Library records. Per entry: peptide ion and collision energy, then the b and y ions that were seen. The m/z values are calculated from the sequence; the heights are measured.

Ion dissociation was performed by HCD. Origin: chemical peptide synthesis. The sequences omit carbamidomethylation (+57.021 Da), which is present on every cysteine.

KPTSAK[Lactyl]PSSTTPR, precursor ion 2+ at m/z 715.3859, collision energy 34
mz[226.155]=334 b2
mz[272.172]=67 y2
mz[327.203]=50 b3
mz[373.196]=32 y7²⁺
mz[414.235]=29 b4
mz[485.272]=56 b5
mz[561.299]=26 y5
mz[648.331]=43 y6
mz[651.338]=174 y12²⁺
mz[685.388]=187 b6
mz[745.384]=999 y7
mz[945.500]=202 y8
mz[1016.537]=172 y9
mz[1103.569]=359 y10
mz[1158.600]=52 b11
mz[1204.617]=436 y11
mz[1301.670]=526 y12

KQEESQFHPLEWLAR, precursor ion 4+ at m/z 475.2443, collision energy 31
mz[175.119]=554 y1
mz[180.124]=62 y3²⁺
mz[246.156]=999 y2
mz[273.163]=249 y4²⁺
mz[337.685]=26 y5²⁺
mz[341.191]=62 y8³⁺
mz[359.240]=597 y3
mz[371.177]=68 b9³⁺
mz[386.203]=87 b3
mz[390.214]=510 y9³⁺
mz[442.753]=31 y7²⁺
mz[507.736]=121 b8²⁺
mz[511.283]=86 y8²⁺
mz[515.246]=107 b4
mz[545.319]=342 y4
mz[556.262]=24 b9²⁺
mz[575.286]=58 b14³⁺
mz[602.278]=50 b5
mz[612.804]=97 b10²⁺
mz[648.846]=22 y10²⁺
mz[674.362]=56 y5
mz[677.325]=551 b11²⁺
mz[692.362]=119 y11²⁺
mz[730.337]=29 b6
mz[756.883]=56 y12²⁺
mz[770.365]=76 b12²⁺
mz[787.446]=12 y6
mz[877.405]=35 b7
mz[884.499]=197 y7
mz[1014.464]=67 b8
mz[1224.601]=19 b10

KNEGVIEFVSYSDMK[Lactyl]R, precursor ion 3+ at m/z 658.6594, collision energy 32
mz[175.119]=506 y1
mz[215.108]=35 b4²⁺
mz[321.184]=20 b6²⁺
mz[375.235]=85 y2
mz[385.706]=89 b7²⁺
mz[429.209]=33 b4
mz[506.276]=113 y3
mz[508.774]=22 b9²⁺
mz[528.278]=123 b5
mz[529.253]=10 y8²⁺
mz[602.787]=15 y9²⁺
mz[621.302]=134 y4
mz[667.308]=10 y10²⁺
mz[708.334]=999 y5
mz[770.404]=402 b7
mz[866.417]=10 y14²⁺
mz[871.398]=224 y6
mz[917.473]=209 b8
mz[958.430]=562 y7
mz[1016.541]=96 b9
mz[1057.498]=159 y8
mz[1103.573]=14 b10
mz[1204.567]=14 y9
mz[1266.636]=13 b11

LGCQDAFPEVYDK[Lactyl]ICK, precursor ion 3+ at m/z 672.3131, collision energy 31
mz[147.113]=999 y1
mz[171.113]=966 b2
mz[307.143]=58 y2
mz[331.143]=489 b3
mz[459.202]=133 b4
mz[645.266]=61 b6
mz[792.334]=15 b7
mz[798.356]=71 b13²⁺
mz[1223.598]=45 y9